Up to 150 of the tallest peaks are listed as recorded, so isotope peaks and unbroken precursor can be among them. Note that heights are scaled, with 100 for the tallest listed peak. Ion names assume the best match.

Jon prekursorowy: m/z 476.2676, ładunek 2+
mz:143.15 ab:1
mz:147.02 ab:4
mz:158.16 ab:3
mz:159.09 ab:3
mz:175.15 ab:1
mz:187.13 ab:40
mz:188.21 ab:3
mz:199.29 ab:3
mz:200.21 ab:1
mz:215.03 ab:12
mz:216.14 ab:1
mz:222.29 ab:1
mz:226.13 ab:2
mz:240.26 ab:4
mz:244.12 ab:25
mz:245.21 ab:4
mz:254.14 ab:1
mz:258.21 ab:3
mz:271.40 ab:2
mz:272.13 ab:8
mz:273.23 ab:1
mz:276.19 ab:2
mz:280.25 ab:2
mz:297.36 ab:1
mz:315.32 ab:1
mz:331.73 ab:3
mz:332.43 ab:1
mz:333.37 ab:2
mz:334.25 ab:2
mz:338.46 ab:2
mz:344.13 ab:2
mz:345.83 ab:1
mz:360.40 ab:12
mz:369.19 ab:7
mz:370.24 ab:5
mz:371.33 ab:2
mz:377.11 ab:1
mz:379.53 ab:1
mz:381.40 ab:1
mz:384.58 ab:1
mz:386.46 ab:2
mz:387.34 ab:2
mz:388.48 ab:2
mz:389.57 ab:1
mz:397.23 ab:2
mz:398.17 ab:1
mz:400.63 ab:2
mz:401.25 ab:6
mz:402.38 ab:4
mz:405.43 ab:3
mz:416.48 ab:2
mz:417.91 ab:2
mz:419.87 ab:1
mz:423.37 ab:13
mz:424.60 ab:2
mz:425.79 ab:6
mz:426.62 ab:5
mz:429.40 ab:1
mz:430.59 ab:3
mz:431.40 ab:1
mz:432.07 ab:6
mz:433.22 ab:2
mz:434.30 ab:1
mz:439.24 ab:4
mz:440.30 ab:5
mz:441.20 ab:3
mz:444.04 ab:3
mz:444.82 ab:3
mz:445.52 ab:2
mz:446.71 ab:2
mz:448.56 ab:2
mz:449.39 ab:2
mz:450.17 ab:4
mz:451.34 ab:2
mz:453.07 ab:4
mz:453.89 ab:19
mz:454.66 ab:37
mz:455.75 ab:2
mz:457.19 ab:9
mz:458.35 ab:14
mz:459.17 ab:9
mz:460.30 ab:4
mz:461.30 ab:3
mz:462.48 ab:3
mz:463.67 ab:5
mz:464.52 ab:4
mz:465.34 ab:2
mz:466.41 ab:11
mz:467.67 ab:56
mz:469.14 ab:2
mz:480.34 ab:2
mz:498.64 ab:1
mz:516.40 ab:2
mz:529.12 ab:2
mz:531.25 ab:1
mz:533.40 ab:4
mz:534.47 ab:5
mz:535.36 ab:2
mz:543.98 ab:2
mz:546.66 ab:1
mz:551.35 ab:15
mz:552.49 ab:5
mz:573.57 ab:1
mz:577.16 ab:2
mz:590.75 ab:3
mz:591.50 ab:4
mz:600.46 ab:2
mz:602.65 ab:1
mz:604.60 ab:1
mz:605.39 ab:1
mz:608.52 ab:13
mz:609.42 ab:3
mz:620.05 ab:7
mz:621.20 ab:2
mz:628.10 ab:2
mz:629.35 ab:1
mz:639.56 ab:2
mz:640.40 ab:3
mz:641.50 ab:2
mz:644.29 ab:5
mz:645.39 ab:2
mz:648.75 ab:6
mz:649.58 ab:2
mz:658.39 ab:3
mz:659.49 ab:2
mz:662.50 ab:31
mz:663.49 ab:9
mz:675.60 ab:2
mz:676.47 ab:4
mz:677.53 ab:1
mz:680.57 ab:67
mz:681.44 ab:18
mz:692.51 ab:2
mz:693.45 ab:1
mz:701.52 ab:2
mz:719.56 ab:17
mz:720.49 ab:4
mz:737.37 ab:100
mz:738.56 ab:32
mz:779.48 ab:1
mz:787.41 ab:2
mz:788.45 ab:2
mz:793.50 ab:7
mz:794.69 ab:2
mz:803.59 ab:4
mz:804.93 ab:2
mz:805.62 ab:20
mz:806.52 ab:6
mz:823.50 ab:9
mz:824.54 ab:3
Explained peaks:
mz,ion
244.12,a2
401.25,b3
423.37,y3
467.67,p-H2O^2
533.40,y4-H2O
551.35,y4
552.49,y4+i
676.47,b5
677.53,b5+i
680.57,y5
681.44,y5+i
793.50,y6
794.69,y6+i
805.62,b6
806.52,b6+i
Ranking:
1. [Carbamidomethyl]-TIEKFEK	0.55
2. TIE[Carbamidomethyl]KFEK	0.20
3. something unlisted	0.25
The site of the modification is ambiguous.
Measured neutral mass: 950.521 Da

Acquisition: The sample was sourced from Mus musculus. Recorded for this sample: run type: fraction series; material: bone marrow-derived macrophage conditioned medium; medium: serum-free medium; time: 24 hours culture; extract: SDS-PAGE gel slices, in-gel trypsin digest. Proteolysis: trypsin. Data were collected on LTQ Orbitrap. The fragment scans are low resolution (about ±0.5 m/z).